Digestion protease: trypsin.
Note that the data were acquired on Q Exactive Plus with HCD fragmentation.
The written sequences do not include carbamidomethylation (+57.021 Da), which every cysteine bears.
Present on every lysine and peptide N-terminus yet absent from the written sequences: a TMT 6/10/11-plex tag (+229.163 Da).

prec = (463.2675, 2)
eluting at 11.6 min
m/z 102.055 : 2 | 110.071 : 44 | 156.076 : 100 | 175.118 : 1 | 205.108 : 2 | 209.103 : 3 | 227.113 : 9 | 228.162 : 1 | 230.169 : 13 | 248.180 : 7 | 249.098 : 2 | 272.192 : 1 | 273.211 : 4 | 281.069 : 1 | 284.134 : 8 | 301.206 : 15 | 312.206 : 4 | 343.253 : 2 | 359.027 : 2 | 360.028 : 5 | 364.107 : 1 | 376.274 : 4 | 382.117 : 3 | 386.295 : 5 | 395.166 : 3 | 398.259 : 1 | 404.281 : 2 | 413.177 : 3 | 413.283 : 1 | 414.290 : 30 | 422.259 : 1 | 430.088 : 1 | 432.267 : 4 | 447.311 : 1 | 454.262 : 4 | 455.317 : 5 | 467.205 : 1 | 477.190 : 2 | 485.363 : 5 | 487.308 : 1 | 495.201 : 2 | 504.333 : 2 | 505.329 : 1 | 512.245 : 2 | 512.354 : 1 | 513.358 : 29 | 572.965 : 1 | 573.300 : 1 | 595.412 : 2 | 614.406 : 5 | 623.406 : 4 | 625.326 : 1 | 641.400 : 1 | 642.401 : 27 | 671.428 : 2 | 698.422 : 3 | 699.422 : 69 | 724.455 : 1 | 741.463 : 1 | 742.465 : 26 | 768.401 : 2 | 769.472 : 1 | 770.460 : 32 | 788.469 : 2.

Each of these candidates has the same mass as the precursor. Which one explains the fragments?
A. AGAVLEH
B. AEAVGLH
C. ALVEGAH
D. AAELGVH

C

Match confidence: 99%
Annotation: 102.055 (Imm-E); 110.071 (Imm-H); 156.076 (y1); 209.103 (y2-H2O); 227.113 (y2); 230.169 (tag ion); 273.211 (a1); 284.134 (y3); 301.206 (b1); 386.295 (a2); 395.166 (y4-H2O); 413.177 (y4); 414.290 (b2); 454.262 (precursor-H2O++); 485.363 (a3); 512.245 (y5); 513.358 (b3); 614.406 (a4); 625.326 (y6); 642.401 (b4); 671.428 (a5); 699.422 (b5); 742.465 (a6); 770.460 (b6)